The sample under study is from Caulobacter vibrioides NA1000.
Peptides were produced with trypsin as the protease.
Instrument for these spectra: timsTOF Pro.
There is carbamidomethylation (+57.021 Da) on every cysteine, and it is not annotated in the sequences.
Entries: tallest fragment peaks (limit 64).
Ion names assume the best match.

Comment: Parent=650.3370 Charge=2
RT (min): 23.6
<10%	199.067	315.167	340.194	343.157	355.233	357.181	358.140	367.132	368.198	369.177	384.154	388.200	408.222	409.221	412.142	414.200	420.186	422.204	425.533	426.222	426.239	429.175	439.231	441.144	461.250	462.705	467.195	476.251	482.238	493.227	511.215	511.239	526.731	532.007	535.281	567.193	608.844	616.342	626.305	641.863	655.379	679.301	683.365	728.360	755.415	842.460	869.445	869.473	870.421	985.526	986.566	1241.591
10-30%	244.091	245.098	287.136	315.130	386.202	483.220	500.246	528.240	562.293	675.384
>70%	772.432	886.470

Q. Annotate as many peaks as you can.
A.
244.09 → b3
287.14 → a4
315.13 → b4
386.20 → a5
414.20 → b5
461.25 → y4
500.25 → a6
511.22 → b6-NH3
528.24 → b6
562.29 → y5
675.38 → y6
755.42 → y7-NH3
772.43 → y7
869.45 → y8-NH3
886.47 → y8
985.53 → y9

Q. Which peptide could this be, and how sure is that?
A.
- AGDAVNPITTNAR, probability 0.99

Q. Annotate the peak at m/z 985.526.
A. The peak at m/z 985.526 is assigned to y9, which represents the last 9 residues (VNPITTNAR), charge 1+.

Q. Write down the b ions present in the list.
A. b3, b4, b5 and b6.